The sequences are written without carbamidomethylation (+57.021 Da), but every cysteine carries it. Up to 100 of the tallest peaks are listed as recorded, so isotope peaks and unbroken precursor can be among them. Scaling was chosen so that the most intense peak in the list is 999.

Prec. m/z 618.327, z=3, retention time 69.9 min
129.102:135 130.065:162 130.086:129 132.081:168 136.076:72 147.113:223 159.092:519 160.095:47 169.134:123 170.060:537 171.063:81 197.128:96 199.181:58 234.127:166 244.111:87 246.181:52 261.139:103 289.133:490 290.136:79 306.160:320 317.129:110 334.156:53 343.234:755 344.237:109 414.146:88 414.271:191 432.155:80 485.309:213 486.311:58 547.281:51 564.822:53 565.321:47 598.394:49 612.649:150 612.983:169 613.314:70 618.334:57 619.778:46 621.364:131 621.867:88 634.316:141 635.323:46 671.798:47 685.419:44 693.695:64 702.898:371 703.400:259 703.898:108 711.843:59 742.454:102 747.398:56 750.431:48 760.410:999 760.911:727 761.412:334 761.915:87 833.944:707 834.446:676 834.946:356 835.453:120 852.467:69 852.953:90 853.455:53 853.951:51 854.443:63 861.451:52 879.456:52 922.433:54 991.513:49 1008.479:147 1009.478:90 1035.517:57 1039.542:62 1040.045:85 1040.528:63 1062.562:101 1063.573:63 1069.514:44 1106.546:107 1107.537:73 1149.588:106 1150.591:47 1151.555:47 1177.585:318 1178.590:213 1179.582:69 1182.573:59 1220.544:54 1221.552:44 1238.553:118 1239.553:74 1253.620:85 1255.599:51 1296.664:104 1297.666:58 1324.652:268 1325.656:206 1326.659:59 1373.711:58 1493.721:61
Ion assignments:
ion	m/z
y1-H2O	129.102
y1-NH3	130.086
Y immonium	136.076
y1	147.113
W immonium	159.092
W immonium+i	160.095
int PV-CO	169.134
int PV	197.128
y2	246.181
a2	306.160
b2	334.156
y3	343.234
y3+i	344.237
y4	414.271
y5	485.309
y5+i	486.311
y11^2	564.822
y11^2+i	565.321
y6	598.394
p-NH3^3	612.649
p-NH3^3+i	612.983
p-NH3^3+2i	613.314
y12^2	621.364
y12^2+i	621.867
y7	685.419
y13^2	702.898
y13^2+i	703.400
y13^2+2i	703.898
b12-NH3^2	711.843
y8	742.454
y14^2	760.410
y14^2+i	760.911
y14^2+2i	761.412
y14^2+3i	761.915
y15^2	833.944
y15^2+i	834.446
y15^2+2i	834.946
y15^2+3i	835.453
b10-NH3	1238.553
b10-NH3+i	1239.553
b13-NH3	1493.721
Match: WFDYLRETGSIAAPVK (0.99)
PTMs: none; Molecular formula: C87H129N21O24; Calculated mass: 1851.9519 Da; Precursor neutral mass: 1851.959 Da; Residues the ladder does not order: R6-T8

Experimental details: The analysed material came from Homo sapiens. Digested with trypsin. For these spectra the fragmentation method was HCD.